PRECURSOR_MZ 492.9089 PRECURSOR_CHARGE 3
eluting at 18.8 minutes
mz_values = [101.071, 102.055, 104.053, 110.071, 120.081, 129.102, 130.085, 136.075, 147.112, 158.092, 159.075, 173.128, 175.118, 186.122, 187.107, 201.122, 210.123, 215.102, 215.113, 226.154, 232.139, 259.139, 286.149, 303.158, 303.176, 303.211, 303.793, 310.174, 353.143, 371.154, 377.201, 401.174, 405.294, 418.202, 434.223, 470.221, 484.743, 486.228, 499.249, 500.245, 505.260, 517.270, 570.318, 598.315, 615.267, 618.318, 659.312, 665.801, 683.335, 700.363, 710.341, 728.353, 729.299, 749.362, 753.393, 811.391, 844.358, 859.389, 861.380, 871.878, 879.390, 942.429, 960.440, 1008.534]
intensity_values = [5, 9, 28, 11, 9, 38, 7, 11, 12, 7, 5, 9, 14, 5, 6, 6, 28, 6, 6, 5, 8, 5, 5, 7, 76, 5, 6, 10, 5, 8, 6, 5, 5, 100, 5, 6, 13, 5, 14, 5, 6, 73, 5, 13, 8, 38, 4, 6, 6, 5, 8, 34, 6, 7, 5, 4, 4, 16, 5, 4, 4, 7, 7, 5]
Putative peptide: KPGSEVNM[Oxidation]TVDAGR (99%)
PTMs: oxidation on M8; Calculated mass: 1475.7038 Da
Annotated peaks: 102.055 -> imm. E, 104.053 -> imm. M, 158.092 -> y1-NH3, 173.128 -> int. TV-CO, 175.118 -> y1, 187.107 -> int. VD-CO, 201.122 -> int. TV, 215.102 -> int. VD, 215.113 -> y2-NH3, 226.154 -> b2, 232.139 -> y2, 259.139 -> y5²⁺, 286.149 -> y3-NH3, 303.176 -> y3, 371.154 -> int. PGSE, 401.174 -> y4-NH3, 418.202 -> y4, 470.221 -> int. PGSEV, 499.249 -> b5, 500.245 -> y5-NH3, 517.270 -> y5, 570.318 -> a6, 598.315 -> b6, 618.318 -> y6, 665.801 -> y13-H2O²⁺, 859.389 -> b8, 861.380 -> y8-H2O, 879.390 -> y8, 942.429 -> b9-H2O, 960.440 -> b9

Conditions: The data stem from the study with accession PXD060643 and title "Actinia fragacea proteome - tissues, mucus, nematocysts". The origin of the sample is Actinia fragacea. Sample details: extract: SDT buffer protein extract, trypsin digest. The sample was digested using trypsin. Measured on Q Exactive HF.